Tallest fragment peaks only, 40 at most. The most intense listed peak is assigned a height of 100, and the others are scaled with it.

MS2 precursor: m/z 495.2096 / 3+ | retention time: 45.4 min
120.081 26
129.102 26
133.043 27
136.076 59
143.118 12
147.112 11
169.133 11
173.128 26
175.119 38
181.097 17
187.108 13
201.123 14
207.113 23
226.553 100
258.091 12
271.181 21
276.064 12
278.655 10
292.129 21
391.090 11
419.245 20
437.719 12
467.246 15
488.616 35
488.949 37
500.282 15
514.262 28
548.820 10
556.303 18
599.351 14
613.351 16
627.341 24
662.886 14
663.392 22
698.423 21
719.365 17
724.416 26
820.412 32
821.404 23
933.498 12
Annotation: 175.119 y1, 419.245 y3, 556.303 y4, 278.655 y4(2+), 719.365 y5, 820.412 y6, 933.498 y7, 276.064 b2, 391.090 b3, 133.043 a1, 136.076 immonium Y
Call: C[Carbamidomethyl]DDC[Carbamidomethyl]ITYHMIR - 0.99
Theoretical neutral mass: 1482.6054 Da; Precursor mass error: +1.1 ppm; Backbone bonds with an ion: 8 of 10; From protein: Carboxymuconolactone decarboxylase family protein (CBS1_00635, A0ABX5QPK6)

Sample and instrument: The biological material was derived from Fervidobacterium changbaicum. Recorded for this sample: strain: CBS-1; genome: CP026721. Enzyme used for proteolysis: trypsin. Instrument for these spectra: Orbitrap Exploris 480.